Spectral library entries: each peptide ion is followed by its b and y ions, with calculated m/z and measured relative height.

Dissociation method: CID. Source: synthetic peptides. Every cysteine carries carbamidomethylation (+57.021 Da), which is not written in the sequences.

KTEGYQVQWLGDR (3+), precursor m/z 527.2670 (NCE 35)
1120.542 [20] = b(9),
1001.516 [2] = y(8),
934.463 [113] = b(8),
873.458 [43] = y(7),
806.404 [191] = b(7),
774.389 [266] = y(6),
726.349 [28] = y(12)++,
707.336 [247] = b(6),
703.341 [22] = b(12)++,
675.826 [21] = y(11)++,
646.331 [792] = y(5),
645.828 [27] = b(11)++,
617.317 [886] = b(10)++,
611.304 [24] = y(10)++,
582.793 [4] = y(9)++,
579.277 [171] = b(5),
560.775 [288] = b(9)++,
501.262 [63] = y(8)++,
467.735 [604] = b(8)++,
460.251 [451] = y(4),
437.233 [90] = y(7)++,
416.214 [16] = b(4),
403.706 [251] = b(7)++,
387.698 [163] = y(6)++,
359.193 [22] = b(3),
354.172 [121] = b(6)++,
347.167 [999] = y(3),
323.669 [150] = y(5)++,
290.146 [35] = y(2),
290.142 [35] = b(5)++,
230.629 [27] = y(4)++,
180.100 [1] = b(3)++,
175.119 [34] = y(1),
174.087 [1] = y(3)++

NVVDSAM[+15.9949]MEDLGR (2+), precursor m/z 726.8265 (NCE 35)
1278.534 [76] = b(12),
1239.534 [615] = y(11),
1221.513 [228] = b(11),
1140.466 [781] = y(10),
1108.429 [101] = b(10),
1025.439 [284] = y(9),
993.402 [178] = b(9),
938.407 [198] = y(8),
867.370 [335] = y(7),
864.359 [93] = b(8),
733.319 [23] = b(7),
720.334 [218] = y(6),
669.805 [73] = y(12)++,
620.271 [999] = y(11)++,
589.294 [207] = y(5),
586.283 [117] = b(6),
570.737 [22] = y(10)++,
515.246 [90] = b(5),
513.223 [34] = y(9)++,
460.251 [277] = y(4),
434.189 [15] = y(7)++,
428.214 [66] = b(4),
345.224 [140] = y(3),
313.187 [232] = b(3),
232.140 [114] = y(2),
214.119 [71] = b(2)

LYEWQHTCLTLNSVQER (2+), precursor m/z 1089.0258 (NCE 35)
1873.890 [15] = b(15),
1771.854 [37] = y(14),
1745.832 [9] = b(14),
1646.763 [14] = b(13),
1585.775 [200] = y(13),
1559.731 [280] = b(12),
1457.717 [857] = y(12),
1445.688 [399] = b(11),
1332.604 [214] = b(10),
1320.658 [983] = y(11),
1231.556 [346] = b(9),
1219.610 [843] = y(10),
1118.472 [166] = b(8),
1059.579 [485] = y(9),
1001.970 [133] = b(16)++,
958.442 [962] = b(7),
950.952 [73] = y(15)++,
946.495 [999] = y(8),
873.419 [16] = b(14)++,
857.394 [677] = b(6),
845.448 [665] = y(7),
793.391 [125] = y(13)++,
732.363 [715] = y(6),
729.362 [301] = y(12)++,
723.348 [26] = b(11)++,
720.335 [524] = b(5),
618.321 [568] = y(5),
610.309 [21] = y(10)++,
592.277 [140] = b(4),
531.289 [106] = y(4),
530.293 [43] = y(9)++,
432.220 [246] = y(3),
406.197 [133] = b(3)

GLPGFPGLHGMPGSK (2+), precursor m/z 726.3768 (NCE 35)
1305.641 [4] = b(14),
1281.641 [16] = y(13),
1218.609 [1] = b(13),
1184.588 [12] = y(12),
1161.587 [2] = b(12),
1127.567 [8] = y(11),
1064.535 [70] = b(11),
980.498 [281] = y(10),
933.494 [9] = b(10),
883.445 [12] = y(9),
876.473 [20] = b(9),
826.424 [4] = y(8),
739.414 [8] = b(8),
713.340 [30] = y(7),
697.866 [13] = y(14)++,
653.324 [3] = b(14)++,
641.324 [999] = y(13)++,
626.330 [10] = b(7),
609.808 [1] = b(13)++,
592.798 [3] = y(12)++,
581.297 [1] = b(12)++,
576.281 [24] = y(6),
569.308 [11] = b(6),
564.287 [17] = y(11)++,
532.771 [1] = b(11)++,
519.260 [6] = y(5),
490.753 [35] = y(10)++,
472.255 [72] = b(5),
467.251 [1] = b(10)++,
442.226 [2] = y(9)++,
413.716 [1] = y(8)++,
388.219 [56] = y(4),
357.174 [1] = y(7)++,
325.187 [4] = b(4),
291.166 [2] = y(3),
268.166 [1] = b(3),
234.145 [1] = y(2)

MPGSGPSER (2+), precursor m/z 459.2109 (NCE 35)
786.374 [244] = y(8),
743.303 [18] = b(8),
689.321 [252] = y(7),
632.300 [46] = y(6),
614.260 [5] = b(7),
545.268 [116] = y(5),
527.228 [1] = b(6),
488.246 [57] = y(4),
430.175 [20] = b(5),
393.691 [999] = y(8)++,
391.194 [4] = y(3),
373.154 [40] = b(4),
345.164 [22] = y(7)++,
316.654 [2] = y(6)++,
304.162 [4] = y(2),
286.122 [22] = b(3),
273.138 [9] = y(5)++,
244.627 [5] = y(4)++,
229.101 [39] = b(2),
175.119 [18] = y(1)

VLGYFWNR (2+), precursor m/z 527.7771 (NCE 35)
955.478 [39] = y(7),
880.435 [7] = b(7),
842.394 [999] = y(6),
785.373 [78] = y(5),
766.392 [23] = b(6),
622.310 [326] = y(4),
580.313 [61] = b(5),
478.243 [66] = y(7)++,
475.241 [146] = y(3),
433.245 [77] = b(4),
421.701 [25] = y(6)++,
393.190 [4] = y(5)++,
311.658 [4] = y(4)++,
289.162 [30] = y(2),
270.181 [43] = b(3),
213.160 [162] = b(2),
175.119 [6] = y(1)

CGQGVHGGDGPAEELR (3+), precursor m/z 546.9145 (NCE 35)
1222.491 [3] = b(13),
1137.528 [7] = y(11),
1093.448 [10] = b(12),
1022.411 [12] = b(11),
1000.469 [151] = y(10),
943.448 [51] = y(9),
925.358 [170] = b(10),
886.427 [42] = y(8),
868.337 [99] = b(9),
771.400 [388] = y(7),
753.310 [32] = b(8),
739.853 [312] = y(15)++,
732.812 [31] = b(15)++,
714.378 [296] = y(6),
711.342 [316] = y(14)++,
696.288 [50] = b(7),
676.270 [163] = b(14)++,
647.313 [999] = y(13)++,
639.267 [125] = b(6),
618.802 [180] = y(12)++,
617.325 [265] = y(5),
611.749 [72] = b(13)++,
569.268 [369] = y(11)++,
547.228 [17] = b(12)++,
546.288 [14] = y(4),
511.709 [222] = b(11)++,
502.208 [174] = b(5),
500.738 [81] = y(10)++,
463.183 [132] = b(10)++,
434.672 [370] = b(9)++,
417.246 [314] = y(3),
403.139 [66] = b(4),
386.203 [180] = y(7)++,
377.158 [72] = b(8)++,
357.693 [434] = y(6)++,
348.648 [59] = b(7)++,
346.118 [127] = b(3),
320.137 [129] = b(6)++,
309.166 [16] = y(5)++,
288.203 [485] = y(2),
273.648 [22] = y(4)++,
218.059 [69] = b(2),
209.126 [16] = y(3)++,
175.119 [78] = y(1)

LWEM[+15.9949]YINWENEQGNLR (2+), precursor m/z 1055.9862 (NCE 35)
1936.853 [58] = b(15),
1823.769 [38] = b(14),
1811.802 [19] = y(14),
1709.726 [22] = b(13),
1682.759 [59] = y(13),
1652.705 [102] = b(12),
1535.724 [138] = y(12),
1524.646 [101] = b(11),
1395.604 [76] = b(10),
1372.660 [255] = y(11),
1281.561 [158] = b(9),
1259.576 [999] = y(10),
1152.518 [219] = b(8),
1145.533 [468] = y(9),
999.444 [49] = y(15)++,
966.439 [183] = b(7),
959.454 [518] = y(8),
906.404 [109] = y(14)++,
852.396 [311] = b(6),
841.883 [44] = y(13)++,
830.411 [452] = y(7),
768.365 [6] = y(12)++,
739.312 [155] = b(5),
716.369 [165] = y(6),
686.834 [8] = y(11)++,
630.292 [5] = y(10)++,
587.326 [206] = y(5),
576.249 [52] = b(4),
573.270 [4] = y(9)++,
480.231 [5] = y(8)++,
459.267 [180] = y(4),
429.213 [25] = b(3),
402.246 [33] = y(3),
300.171 [9] = b(2)

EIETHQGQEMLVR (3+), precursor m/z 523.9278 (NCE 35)
1052.464 [1] = b(9),
960.493 [6] = y(8),
923.422 [9] = b(8),
832.435 [31] = y(7),
795.363 [16] = b(7),
775.413 [53] = y(6),
738.342 [7] = b(6),
698.332 [19] = b(12)++,
664.325 [838] = y(11)++,
647.354 [999] = y(5),
610.283 [21] = b(5),
599.803 [747] = y(10)++,
592.256 [273] = b(10)++,
549.280 [268] = y(9)++,
518.312 [851] = y(4),
480.750 [94] = y(8)++,
473.224 [18] = b(4),
462.215 [57] = b(8)++,
416.721 [203] = y(7)++,
398.185 [86] = b(7)++,
388.210 [310] = y(6)++,
387.271 [886] = y(3),
372.177 [22] = b(3),
369.674 [11] = b(6)++,
324.181 [158] = y(5)++,
305.645 [7] = b(5)++,
274.187 [450] = y(2),
259.660 [154] = y(4)++,
243.134 [60] = b(2),
194.139 [16] = y(3)++,
175.119 [135] = y(1)

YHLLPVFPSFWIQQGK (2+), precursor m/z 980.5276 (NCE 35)
1756.921 [8] = b(14),
1659.926 [81] = y(14),
1628.862 [11] = b(13),
1546.842 [127] = y(13),
1500.804 [28] = b(12),
1433.758 [999] = y(12),
1387.720 [16] = b(11),
1336.705 [17] = y(11),
1237.636 [93] = y(10),
1201.641 [16] = b(10),
1090.568 [218] = y(9),
1054.572 [4] = b(9),
993.515 [8] = y(8),
967.540 [6] = b(8),
907.475 [17] = b(15)++,
906.483 [11] = y(7),
898.996 [42] = y(15)++,
878.964 [9] = b(14)++,
870.487 [154] = b(7),
830.466 [9] = y(14)++,
814.935 [5] = b(13)++,
773.924 [18] = y(13)++,
759.415 [24] = y(6),
750.906 [2] = b(12)++,
723.419 [46] = b(6),
717.382 [30] = y(12)++,
624.350 [6] = b(5),
573.336 [10] = y(5),
527.298 [234] = b(4),
497.261 [1] = y(8)++,
484.274 [1] = b(8)++,
460.251 [11] = y(4),
414.214 [335] = b(3),
332.193 [3] = y(3),
301.130 [112] = b(2)

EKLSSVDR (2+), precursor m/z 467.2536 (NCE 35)
804.457 [16] = y(7),
759.388 [19] = b(7),
676.362 [104] = y(6),
644.361 [11] = b(6),
563.278 [69] = y(5),
545.293 [9] = b(5),
476.246 [28] = y(4),
458.261 [999] = b(4),
402.732 [31] = y(7)++,
389.214 [14] = y(3),
380.198 [7] = b(7)++,
371.229 [26] = b(3),
290.146 [11] = y(2),
282.143 [2] = y(5)++,
273.150 [4] = b(5)++,
258.145 [10] = b(2),
175.119 [23] = y(1)